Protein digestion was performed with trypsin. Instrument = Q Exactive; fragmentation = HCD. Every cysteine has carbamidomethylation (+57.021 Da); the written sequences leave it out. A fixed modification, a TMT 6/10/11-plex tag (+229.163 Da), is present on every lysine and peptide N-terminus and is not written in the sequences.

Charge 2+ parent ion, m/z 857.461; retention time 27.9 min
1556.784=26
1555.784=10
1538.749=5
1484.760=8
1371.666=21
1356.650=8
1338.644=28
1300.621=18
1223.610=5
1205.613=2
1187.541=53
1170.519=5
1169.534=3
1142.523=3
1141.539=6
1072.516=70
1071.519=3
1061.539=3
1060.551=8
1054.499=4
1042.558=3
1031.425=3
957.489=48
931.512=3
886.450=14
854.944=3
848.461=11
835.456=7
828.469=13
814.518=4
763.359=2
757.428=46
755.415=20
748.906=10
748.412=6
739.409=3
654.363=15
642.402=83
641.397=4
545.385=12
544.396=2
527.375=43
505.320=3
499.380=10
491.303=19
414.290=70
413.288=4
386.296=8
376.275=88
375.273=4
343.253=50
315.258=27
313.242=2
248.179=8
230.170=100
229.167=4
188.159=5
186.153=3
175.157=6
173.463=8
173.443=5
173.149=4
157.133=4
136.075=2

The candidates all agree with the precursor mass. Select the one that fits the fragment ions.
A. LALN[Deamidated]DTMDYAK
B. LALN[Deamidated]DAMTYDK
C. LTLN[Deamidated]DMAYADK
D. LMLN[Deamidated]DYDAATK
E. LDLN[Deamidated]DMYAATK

LALN[Deamidated]DAMTYDK, option B.

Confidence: confident, 99%
Interpreted peaks:
230.170 cleaved tag
376.275 y1
642.402 b4
414.290 b2
1072.516 y7
1187.541 y8
343.253 b1
957.489 y6
757.428 b5
527.375 b3
1338.644 b10
315.258 a1
1371.666 y10
755.415 y4
491.303 y2
1300.621 y9
654.363 y3
886.450 y5
828.469 b6
848.461 parent-H2O²⁺
499.380 a3
1060.551 b8
386.296 a2
1170.519 y8-NH3
1223.610 b9
1054.499 y7-H2O
1169.534 y8-H2O
136.075 imm. Y
1205.613 b9-H2O